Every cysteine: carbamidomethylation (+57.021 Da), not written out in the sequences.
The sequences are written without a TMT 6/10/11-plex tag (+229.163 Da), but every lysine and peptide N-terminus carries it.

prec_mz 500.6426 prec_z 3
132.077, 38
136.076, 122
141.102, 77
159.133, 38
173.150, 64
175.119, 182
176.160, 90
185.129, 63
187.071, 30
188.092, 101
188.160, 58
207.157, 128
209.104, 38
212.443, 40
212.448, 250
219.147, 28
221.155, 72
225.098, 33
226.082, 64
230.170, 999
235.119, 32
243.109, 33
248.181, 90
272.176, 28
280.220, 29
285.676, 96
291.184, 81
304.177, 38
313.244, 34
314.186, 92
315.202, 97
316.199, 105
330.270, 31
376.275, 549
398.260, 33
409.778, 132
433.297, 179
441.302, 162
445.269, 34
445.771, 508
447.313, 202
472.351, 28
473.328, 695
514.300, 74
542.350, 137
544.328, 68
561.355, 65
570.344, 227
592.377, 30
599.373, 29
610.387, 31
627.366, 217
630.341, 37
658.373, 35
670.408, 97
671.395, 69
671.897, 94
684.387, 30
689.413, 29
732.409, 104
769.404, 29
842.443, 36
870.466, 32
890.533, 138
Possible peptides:
#1 KSTDHPK (confidence 90%)
Molecular formula: C58[13C]12H117N14[15N]3O18 | Monoisotopic mass: 1498.9076 Da | Precursor neutral mass: 1498.906 Da | Residues whose order the peaks leave open: K1-D4
Fragment matches:
- whole tag, 230.170
- y1, 376.275
- b4^2, 445.771
- y2, 473.328
- b5^2, 514.300
- y3-H2O, 592.377
- y3, 610.387
- b4, 890.533

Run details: In terms of species, the sample is from Mus musculus. The digesting enzyme was trypsin. Instrument used: Q Exactive HF.